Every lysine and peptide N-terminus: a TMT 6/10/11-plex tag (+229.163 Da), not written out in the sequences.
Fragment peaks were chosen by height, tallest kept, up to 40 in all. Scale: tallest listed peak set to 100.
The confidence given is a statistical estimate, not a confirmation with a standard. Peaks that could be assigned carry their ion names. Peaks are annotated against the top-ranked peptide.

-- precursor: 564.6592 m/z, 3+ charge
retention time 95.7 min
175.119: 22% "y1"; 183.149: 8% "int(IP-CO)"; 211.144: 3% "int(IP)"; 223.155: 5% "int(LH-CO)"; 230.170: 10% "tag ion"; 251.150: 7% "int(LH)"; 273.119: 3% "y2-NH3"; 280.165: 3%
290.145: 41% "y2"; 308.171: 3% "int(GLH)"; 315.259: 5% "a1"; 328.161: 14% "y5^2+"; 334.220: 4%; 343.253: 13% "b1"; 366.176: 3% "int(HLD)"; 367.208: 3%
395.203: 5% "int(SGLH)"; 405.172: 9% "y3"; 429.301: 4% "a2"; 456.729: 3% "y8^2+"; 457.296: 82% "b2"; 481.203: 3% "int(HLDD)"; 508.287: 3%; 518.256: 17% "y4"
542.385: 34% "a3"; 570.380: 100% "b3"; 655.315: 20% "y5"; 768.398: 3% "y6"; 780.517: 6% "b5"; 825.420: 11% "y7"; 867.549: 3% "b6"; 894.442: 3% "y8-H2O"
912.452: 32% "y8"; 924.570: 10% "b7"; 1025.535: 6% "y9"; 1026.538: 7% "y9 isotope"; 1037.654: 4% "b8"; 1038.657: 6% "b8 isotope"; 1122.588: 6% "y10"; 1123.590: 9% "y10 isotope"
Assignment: INIPISGLHLDDR - high, 99%
Elemental formula: C72[13C]4H127N20[15N]O22; Calculated mass: 1690.9569 Da; Matched intensity: 97%; Bond coverage: 12 of 12; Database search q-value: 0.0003; From protein: Cytochrome P450 9b2 (Cyp9b2, Q9V4I1); Neutral mass: 1690.956 Da; Residues the ladder does not order: none

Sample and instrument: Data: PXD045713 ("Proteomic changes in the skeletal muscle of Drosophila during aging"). The sample under study is from Drosophila melanogaster. Recorded for this sample: run type: fraction series; strain: w1118; material: thorax (skeletal muscle), male; mixed conditions: age 1 week and 8 weeks; fraction: 3. Digestion protease: trypsin. Note that the data were acquired on Orbitrap Fusion with HCD fragmentation.